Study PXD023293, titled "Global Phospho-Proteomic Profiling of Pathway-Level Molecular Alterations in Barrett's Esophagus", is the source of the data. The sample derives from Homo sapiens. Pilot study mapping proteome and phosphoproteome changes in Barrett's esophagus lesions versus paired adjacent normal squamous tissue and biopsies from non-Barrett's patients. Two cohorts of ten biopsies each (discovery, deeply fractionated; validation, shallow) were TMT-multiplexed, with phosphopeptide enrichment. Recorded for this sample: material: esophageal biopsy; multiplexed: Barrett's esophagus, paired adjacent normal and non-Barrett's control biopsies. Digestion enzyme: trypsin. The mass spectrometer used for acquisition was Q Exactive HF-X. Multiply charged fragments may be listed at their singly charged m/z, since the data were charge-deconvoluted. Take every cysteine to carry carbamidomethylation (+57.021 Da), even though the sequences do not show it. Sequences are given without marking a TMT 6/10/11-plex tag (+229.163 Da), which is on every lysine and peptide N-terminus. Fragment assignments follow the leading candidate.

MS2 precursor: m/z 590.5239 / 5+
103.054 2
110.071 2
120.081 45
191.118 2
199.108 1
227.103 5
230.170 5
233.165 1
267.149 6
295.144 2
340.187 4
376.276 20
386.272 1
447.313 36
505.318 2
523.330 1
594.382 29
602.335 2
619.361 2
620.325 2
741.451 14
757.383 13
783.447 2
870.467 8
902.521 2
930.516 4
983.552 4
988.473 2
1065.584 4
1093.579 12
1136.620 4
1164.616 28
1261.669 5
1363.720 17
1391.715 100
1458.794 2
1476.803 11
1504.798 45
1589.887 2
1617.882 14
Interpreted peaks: 376.276 [y1+ +K]; 505.318 [y2+ +E]; 619.361 [y3+ +N]; 620.325 [b3+ +NFE]; 757.383 [b4+ +H]; 870.467 [b5+ +L]; 983.552 [b6+ +I]; 1363.720 [b10+]; 602.335 [y3-NH3+]; 340.187 [int(PEL)]; 110.071 [imm. H]; 120.081 [imm. F]; 230.170 [tag ion]
Interpretation: NFEHLIPDAPELIHDFLVNEK (prob. 90%)
Modifications: only the fixed ones | Mass error: -0.6 ppm | Intensity explained: 27% | Bonds covered: 8 of 20 | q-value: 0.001 | Source protein: Coatomer subunit beta (COPB1, P53618) | Residues: 165-185 | Organism: Homo sapiens | Observed mass: 2947.583 Da